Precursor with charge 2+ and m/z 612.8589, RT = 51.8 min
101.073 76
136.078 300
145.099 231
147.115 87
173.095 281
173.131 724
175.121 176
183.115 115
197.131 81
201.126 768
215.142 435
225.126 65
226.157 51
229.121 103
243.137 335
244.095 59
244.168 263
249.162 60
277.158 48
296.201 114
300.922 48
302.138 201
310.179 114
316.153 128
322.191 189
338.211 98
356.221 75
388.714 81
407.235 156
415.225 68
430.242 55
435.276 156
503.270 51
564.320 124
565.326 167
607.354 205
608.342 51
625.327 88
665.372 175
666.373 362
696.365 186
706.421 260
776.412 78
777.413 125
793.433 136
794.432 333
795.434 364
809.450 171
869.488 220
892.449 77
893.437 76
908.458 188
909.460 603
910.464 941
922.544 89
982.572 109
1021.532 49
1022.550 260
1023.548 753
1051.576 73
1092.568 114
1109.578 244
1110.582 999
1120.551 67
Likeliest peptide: ELLYVTVYPK
Estimated probability: 90%
Close rivals: none in contention
Formula: C60H93N11O16
Error: +18.8 ppm
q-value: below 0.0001
Protein: Alanine--tRNA ligase (alaS, A0ABP2B520)
Protein's organism: Leuconostoc gasicomitatum
Precursor neutral mass: 1223.703 Da
Annotation: 215.142 [a2] | 243.137 [b2] | 136.078 [imm Y] | 244.168 [y2] | 706.421 [y6] | 869.488 [y7] | 607.354 [y5] | 407.235 [y3] | 982.572 [y8] | 338.211 [b3-H2O] | 147.115 [y1] | 356.221 [b3] | 225.126 [b2-H2O] | 226.157 [y2-H2O]
Looks chimeric with: ISLDQTEIFR, charge 2, m/z 611.34; its peaks: 175.121 [y1] | 201.126 [b2] | 322.191 [y2] | 435.276 [y3] | 564.320 [y4] | 665.372 [y5] | 793.433 [y6] | 908.458 [y7]

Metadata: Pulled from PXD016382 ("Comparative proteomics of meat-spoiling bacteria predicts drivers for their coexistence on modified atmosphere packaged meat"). The sample: material: bacterial cells; medium: meat simulation medium; time: exponential growth phase. Digested with trypsin. Instrument used: Q Exactive HF-X. Fragmentation used: HCD.